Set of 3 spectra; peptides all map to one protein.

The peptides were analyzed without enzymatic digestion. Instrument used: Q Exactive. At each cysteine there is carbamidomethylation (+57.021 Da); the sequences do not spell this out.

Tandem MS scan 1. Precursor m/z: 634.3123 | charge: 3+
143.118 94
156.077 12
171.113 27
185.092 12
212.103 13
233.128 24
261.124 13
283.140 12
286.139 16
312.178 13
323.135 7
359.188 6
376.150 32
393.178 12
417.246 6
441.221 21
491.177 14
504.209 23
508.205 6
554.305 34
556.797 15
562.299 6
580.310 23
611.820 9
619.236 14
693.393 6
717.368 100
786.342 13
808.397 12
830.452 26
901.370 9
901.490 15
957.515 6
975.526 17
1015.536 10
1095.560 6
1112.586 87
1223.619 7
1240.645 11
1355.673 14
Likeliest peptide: GIDPYDQPNAIYIERH [99%]
Peak identities:
- 156.077: y1
- 312.178: y2
- 441.221: y3
- 554.305: y4
- 717.368: y5
- 359.188: y5++
- 830.452: y6
- 901.490: y7
- 1015.536: y8
- 1112.586: y9
- 556.797: y9++
- 1240.645: y10
- 1355.673: y11
- 808.397: y13++
- 171.113: b2
- 286.139: b3
- 1095.560: y9-NH3
- 1223.619: y10-NH3
- 611.820: y10-H2O++
- 143.118: a2
- 212.103: internal PN
- 233.128: internal PY-CO
- 261.124: internal PY
- 283.140: internal PNA
- 376.150: internal DPY
- 491.177: internal DPYD
- 504.209: internal PYDQ
- 562.299: internal YIER

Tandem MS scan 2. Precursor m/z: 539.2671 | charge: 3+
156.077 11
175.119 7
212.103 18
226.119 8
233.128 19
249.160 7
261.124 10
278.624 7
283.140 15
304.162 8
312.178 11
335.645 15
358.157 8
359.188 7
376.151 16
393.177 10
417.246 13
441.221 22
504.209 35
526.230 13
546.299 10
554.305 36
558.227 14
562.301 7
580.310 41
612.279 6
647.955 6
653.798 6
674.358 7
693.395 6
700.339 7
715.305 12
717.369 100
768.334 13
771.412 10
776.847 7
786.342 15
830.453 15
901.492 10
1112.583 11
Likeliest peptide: PYDQPNAIYIERH [99%]
Peak identities:
- 156.077: y1
- 312.178: y2
- 441.221: y3
- 554.305: y4
- 717.369: y5
- 359.188: y5++
- 830.453: y6
- 901.492: y7
- 1112.583: y9
- 261.124: b2
- 376.151: b3
- 504.209: b4
- 715.305: b6
- 786.342: b7
- 700.339: y5-NH3
- 768.334: b7-H2O
- 233.128: a2
- 212.103: internal PN
- 226.119: internal QP
- 283.140: internal PNA
- 562.301: internal YIER

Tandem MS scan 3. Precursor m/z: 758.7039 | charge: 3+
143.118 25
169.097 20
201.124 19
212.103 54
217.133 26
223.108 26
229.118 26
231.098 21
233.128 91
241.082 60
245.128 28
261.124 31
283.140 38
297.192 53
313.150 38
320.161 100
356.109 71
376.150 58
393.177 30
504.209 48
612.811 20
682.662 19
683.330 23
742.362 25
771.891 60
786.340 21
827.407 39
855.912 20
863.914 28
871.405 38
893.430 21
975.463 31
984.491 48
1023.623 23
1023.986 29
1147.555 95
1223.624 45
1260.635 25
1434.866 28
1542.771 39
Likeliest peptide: IDPYDQPNAIYIERHEPFG [90%]
Peak identities:
- 223.108: y2
- 320.161: y3
- 742.362: y6
- 871.405: y7
- 984.491: y8
- 1147.555: y9
- 1260.635: y10
- 1542.771: y13
- 771.891: y13++
- 893.430: y15++
- 682.662: y17+++
- 229.118: b2
- 827.407: y14-NH3++
- 201.124: a2
- 283.140: internal PNA
- 376.150: internal DPY
- 504.209: internal PYDQ

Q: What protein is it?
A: Sortilin-related receptor (Sorl1, O88307, Mus musculus).